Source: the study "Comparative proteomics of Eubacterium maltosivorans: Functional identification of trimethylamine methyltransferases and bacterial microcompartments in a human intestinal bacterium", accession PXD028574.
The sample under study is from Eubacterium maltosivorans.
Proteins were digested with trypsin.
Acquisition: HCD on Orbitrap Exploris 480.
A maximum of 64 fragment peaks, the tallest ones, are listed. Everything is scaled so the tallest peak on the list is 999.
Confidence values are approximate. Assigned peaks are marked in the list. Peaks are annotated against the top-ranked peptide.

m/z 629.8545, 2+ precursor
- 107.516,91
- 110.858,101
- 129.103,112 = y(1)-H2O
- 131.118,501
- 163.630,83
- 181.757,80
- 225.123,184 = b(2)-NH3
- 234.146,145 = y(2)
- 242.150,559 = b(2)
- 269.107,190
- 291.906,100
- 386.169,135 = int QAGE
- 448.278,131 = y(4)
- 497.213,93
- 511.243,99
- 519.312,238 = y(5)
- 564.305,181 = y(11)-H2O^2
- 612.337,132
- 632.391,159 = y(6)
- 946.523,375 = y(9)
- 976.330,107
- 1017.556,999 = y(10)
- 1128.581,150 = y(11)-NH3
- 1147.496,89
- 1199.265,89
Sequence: LQAGEQIATISK (confident, 99%)
Modifications: none
Mass error: +1.3 ppm
Explained intensity: 66%
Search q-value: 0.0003
Source protein: DNA gyrase subunit A (gyrA, A0A4P9C9J7)
Organism: Eubacterium maltosivorans